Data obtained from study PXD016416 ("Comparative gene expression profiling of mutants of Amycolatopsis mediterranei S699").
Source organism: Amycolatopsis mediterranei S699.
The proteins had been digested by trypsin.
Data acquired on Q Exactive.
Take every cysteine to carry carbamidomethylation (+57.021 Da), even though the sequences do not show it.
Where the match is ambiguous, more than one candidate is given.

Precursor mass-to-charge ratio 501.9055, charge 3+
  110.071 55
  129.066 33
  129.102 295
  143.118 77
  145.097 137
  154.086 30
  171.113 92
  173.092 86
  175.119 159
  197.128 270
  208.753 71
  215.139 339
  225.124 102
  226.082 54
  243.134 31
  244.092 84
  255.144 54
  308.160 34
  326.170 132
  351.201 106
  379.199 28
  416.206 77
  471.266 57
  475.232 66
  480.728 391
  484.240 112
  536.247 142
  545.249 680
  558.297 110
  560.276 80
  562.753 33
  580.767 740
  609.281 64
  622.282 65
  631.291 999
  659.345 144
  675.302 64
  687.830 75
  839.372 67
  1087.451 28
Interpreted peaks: {"175.119": "y1 +R", "560.276": "y4 +EQQ", "675.302": "y5 +D", "416.206": "y6^2 +R", "480.728": "y7^2 +E", "545.249": "y8^2 +E", "580.767": "y9^2 +A", "631.291": "y10^2 +T", "687.830": "y11^2 +L", "243.134": "b2 +EL", "536.247": "y8-H2O^2", "622.282": "y10-H2O^2", "225.124": "b2-H2O", "326.170": "b3-H2O", "215.139": "a2", "145.097": "internal-TA-CO", "173.092": "internal-TA"}
Proposed peptide: ELTAEERDEQQR
Chance of being right: 99%
Mods: none | Chemical formula: C59H98N20O26 | Precursor error: -1.0 ppm | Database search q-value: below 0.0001 | Protein match: NAD(P) transhydrogenase subunit alpha part 1 (RAM_10625, A0A9R0NU36) | Neutral mass: 1502.695 Da